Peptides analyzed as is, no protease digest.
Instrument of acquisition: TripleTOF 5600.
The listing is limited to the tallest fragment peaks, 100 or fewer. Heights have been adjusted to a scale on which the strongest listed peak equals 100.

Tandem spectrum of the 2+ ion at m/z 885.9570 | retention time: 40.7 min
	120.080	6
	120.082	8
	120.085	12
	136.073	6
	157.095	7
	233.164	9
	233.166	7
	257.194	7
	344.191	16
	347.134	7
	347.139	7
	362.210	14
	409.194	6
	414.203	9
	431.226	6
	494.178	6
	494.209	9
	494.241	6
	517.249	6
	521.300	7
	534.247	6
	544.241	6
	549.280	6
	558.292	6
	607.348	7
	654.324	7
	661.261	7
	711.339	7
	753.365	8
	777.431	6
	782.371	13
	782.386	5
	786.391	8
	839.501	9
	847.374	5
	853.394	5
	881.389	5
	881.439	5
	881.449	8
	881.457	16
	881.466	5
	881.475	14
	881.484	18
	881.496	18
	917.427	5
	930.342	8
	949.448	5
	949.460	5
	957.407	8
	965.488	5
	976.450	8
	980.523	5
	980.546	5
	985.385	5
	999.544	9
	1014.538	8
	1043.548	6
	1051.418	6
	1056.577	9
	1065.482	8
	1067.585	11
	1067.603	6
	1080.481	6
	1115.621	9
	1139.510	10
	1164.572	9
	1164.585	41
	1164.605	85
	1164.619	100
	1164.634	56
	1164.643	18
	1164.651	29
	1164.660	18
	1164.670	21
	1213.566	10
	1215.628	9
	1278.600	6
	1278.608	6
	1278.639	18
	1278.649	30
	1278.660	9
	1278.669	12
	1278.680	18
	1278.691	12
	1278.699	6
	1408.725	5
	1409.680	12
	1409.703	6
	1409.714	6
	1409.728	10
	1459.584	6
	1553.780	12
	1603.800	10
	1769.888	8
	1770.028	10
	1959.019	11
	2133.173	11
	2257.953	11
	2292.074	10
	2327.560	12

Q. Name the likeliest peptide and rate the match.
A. {"FITMNPSVVQRAFGGF": "99%"}

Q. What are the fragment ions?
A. {"120.080": "Imm-F", "233.164": "a2", "344.191": "b3-H2O", "362.210": "b3", "409.194": "y4-H2O", "654.324": "y6", "782.386": "y7", "881.466": "y8", "980.523": "y9", "1067.585": "y10", "1164.619": "y11", "1278.660": "y12", "1409.703": "y13"}